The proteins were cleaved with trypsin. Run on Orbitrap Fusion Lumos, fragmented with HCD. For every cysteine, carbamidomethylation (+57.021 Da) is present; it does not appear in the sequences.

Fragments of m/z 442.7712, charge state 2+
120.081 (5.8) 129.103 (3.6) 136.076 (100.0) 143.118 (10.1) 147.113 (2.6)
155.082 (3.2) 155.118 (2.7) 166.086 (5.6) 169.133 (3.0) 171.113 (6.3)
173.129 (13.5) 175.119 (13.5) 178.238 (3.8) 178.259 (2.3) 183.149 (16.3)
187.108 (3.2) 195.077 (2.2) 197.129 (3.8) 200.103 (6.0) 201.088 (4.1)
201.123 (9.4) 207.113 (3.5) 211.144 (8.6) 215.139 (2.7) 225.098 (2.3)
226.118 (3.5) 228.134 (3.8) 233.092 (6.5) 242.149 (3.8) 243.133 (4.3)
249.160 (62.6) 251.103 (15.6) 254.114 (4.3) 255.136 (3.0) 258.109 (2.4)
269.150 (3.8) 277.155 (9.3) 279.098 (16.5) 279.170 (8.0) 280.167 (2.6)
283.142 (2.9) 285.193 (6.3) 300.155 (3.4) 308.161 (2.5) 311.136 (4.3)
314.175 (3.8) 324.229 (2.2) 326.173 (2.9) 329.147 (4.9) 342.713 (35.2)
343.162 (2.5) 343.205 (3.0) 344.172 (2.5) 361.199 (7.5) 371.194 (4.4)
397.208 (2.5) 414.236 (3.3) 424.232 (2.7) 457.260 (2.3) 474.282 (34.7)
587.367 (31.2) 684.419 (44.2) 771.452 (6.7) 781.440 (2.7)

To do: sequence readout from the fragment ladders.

Precursor at m/z 442.7712 and 2+, hence neutral mass 883.528 Da.

y ions in order from the C-terminus, measured from water plus a proton (19.018):
y1 175.119: +156.101 = R
y2 361.199: +186.080 = W
y3 474.282: +113.083 = L/I
y4 587.367: +113.085 = L/I
y5 684.419: +97.052 = P
y6 771.452: +87.033 = S
Delta mass, final y ion to intact peptide (MH+): 113.08 = L/I

The peptide assignment is LSPLLWR, for which the calculated mass is 883.528 Da. Note that the steps do not separate L from I.

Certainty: high, 99%
Fragment matches:
mz,ion
175.119,y_1
361.199,y_2
474.282,y_3
587.367,y_4
684.419,y_5
342.713,y_5(2+)
771.452,y_6
201.123,b_2
344.172,y_2-NH3
457.260,y_3-NH3
280.167,b_3-H2O
173.129,a_2
324.229,internal PLL